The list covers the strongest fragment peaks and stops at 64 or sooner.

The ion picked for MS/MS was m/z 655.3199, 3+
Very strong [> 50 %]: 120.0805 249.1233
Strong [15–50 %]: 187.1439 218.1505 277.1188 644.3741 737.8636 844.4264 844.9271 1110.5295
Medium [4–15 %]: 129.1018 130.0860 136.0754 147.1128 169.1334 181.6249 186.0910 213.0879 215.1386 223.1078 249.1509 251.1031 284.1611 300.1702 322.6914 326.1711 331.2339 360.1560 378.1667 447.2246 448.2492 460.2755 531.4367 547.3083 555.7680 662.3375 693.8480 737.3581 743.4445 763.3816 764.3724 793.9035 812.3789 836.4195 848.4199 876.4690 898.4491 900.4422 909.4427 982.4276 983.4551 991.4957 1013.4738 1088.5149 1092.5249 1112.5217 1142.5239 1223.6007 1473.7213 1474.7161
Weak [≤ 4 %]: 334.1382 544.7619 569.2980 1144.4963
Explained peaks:
120.08  imm F
249.12  a_2
844.93  y_15++ M+1
277.12  b_2
1110.53  y_10
218.15  y_2
187.14  TL-CO internal
737.86  y_13++ M+1
844.43  y_15++
763.38  y_7
136.08  imm Y
147.11  y_1
378.17  b_3
215.14  TL internal
547.31  y_5
555.77  y_10++
737.36  y_13++
331.23  y_3
662.34  y_6
251.10  SY internal
129.10  y_1-H2O
360.16  b_3-H2O
900.44  y_16-NH3++
130.09  y_1-NH3
793.90  y_14++
1474.72  y_13 M+1
1092.52  y_10-H2O
876.47  y_8
1223.60  y_11
836.42  b_7-H2O
223.11  SY-CO internal
460.28  y_4
1473.72  y_13
693.85  y_12++
1013.47  y_9
What it could be:
#1 FETLSYLPDLTDSELAK with a sodium ion in place of a proton (+21.982 Da); the site is not settled: 90%
Observed mass: 1962.938 Da

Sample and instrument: Sample source (organism): Arabidopsis thaliana. Sample conditions: genotype: DCS3 overexpression (HA tag); treatment: immunoprecipitation bait DCS3 (HA tag). The sample was digested using trypsin. Instrument: Orbitrap Fusion; fragmentation: HCD.